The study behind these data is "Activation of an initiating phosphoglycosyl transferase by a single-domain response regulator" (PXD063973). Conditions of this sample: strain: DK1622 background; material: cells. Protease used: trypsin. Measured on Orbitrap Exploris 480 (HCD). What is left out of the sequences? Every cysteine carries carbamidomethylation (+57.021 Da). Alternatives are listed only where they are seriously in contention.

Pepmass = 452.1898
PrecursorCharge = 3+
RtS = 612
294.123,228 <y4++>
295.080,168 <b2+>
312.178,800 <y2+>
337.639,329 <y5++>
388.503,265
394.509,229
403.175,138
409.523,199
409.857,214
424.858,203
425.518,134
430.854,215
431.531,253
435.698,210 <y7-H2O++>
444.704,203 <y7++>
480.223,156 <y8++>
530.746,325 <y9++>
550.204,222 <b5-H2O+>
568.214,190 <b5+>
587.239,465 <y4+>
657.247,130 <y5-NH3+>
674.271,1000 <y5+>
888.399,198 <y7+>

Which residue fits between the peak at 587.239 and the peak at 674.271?
With a residue mass of 87.032, serine (S) matches the gap of 87.032.

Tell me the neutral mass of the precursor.
It comes to 1353.548 Da, via (m/z − 1.00728) × 3.

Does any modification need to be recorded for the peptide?
Yes, it bears oxidation on M1 and oxidation on M2.

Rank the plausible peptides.
M[Oxidation]M[Oxidation]TATLSCDHR (confidence 99%)

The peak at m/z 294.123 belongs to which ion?
m/z 294.123 is assigned as y4++, that is, the last 4 residues (CDHR), charge 2+.

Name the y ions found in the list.
y2, y4, y5, y7, y8 and y9.

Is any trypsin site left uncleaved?
Missed cleavages: none.

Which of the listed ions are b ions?
b2 and b5.